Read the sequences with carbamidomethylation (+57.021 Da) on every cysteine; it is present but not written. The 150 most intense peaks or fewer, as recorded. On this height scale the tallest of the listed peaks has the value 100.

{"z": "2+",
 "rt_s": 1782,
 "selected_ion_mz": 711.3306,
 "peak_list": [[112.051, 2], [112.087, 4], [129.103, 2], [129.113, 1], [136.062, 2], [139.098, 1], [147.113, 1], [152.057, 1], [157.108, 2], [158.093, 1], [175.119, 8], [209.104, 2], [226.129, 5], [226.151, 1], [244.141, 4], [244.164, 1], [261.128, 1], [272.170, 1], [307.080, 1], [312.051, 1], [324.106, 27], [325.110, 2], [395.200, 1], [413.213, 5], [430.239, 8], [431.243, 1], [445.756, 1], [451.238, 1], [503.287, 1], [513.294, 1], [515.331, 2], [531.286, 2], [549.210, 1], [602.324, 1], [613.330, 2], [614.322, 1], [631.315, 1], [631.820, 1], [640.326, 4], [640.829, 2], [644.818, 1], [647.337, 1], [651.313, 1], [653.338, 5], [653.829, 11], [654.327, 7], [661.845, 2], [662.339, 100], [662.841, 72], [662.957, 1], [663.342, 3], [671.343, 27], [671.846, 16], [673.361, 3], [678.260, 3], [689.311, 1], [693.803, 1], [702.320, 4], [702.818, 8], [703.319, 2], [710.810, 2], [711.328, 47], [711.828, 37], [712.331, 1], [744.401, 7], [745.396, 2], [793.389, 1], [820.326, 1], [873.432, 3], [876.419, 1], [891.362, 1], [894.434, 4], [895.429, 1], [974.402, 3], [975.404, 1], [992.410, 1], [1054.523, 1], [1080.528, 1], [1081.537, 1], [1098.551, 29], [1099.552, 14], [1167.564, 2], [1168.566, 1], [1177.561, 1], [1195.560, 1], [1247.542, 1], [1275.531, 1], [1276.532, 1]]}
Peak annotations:
- y(1) +R, 175.119
- y(4) +PGT, 430.239
- y(5) +T, 531.286
- y(6) +A, 602.324
- y(7) +A, 673.361
- y(8) +A, 744.401
- y(9) +E, 873.432
- y(11) +PQ, 1098.551
- b(2) +RS[Phospho], 324.106
- b(4) +PQ, 549.210
- b(5) +E, 678.260
- b(7) +AA, 820.326
- b(8) +A, 891.362
- b(9) +T, 992.410
- b(12) +PGT, 1247.542
- y(1)-H2O, 157.108
- y(1)-NH3, 158.093
- y(4)-NH3, 413.213
- y(12)-H3PO4, 1167.564
- b(2)-H3PO4, 226.129
- b(2)-NH3, 307.080
- b(4)-H3PO4, 451.238
- b(6)-H3PO4, 651.313
- b(8)-H3PO4, 793.389
- b(9)-H3PO4, 894.434
- b(9)-H2O, 974.402
- a(1), 129.113
- parent-H3PO4²⁺, 662.339
- parent-H2O²⁺, 702.320
- parent-NH3²⁺, 702.818
- parent²⁺, 711.328
- immonium R-NH3, 112.087
- b(2) isotope, 325.110
- y(4) isotope, 431.243
- parent-H3PO4²⁺ isotope, 662.841
- parent-H3PO4²⁺ 2nd isotope, 663.342
- parent-NH3²⁺ isotope, 703.319
- parent²⁺ isotope, 711.828
- parent²⁺ 2nd isotope, 712.331
- b(9)-H2O isotope, 975.404
- y(11) isotope, 1099.552
- y(12)-H3PO4 isotope, 1168.566
Candidate peptides:
1) RS[Phospho]PQEAAATPGTR, firm
Matched intensity: 78% | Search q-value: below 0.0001 | Precursor neutral mass: 1420.647 Da | Residues whose order the peaks leave open: R1-S2, P3-Q4, P10-T12

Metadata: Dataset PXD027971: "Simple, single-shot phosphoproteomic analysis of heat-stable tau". Species in the dataset: Macaca mulatta and Rattus norvegicus. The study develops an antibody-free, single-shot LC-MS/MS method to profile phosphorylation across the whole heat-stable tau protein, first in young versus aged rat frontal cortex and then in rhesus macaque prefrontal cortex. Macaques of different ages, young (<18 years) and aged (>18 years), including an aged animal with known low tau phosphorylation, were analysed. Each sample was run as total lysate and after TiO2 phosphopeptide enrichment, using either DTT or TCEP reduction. Sample conditions: material: dorsolateral prefrontal cortex; time: 25.3 years of age; age group: aged; extract: heat-stable fraction, TiO2 phosphopeptide enrichment. Digestion enzyme: trypsin. Source instrument: Q Exactive.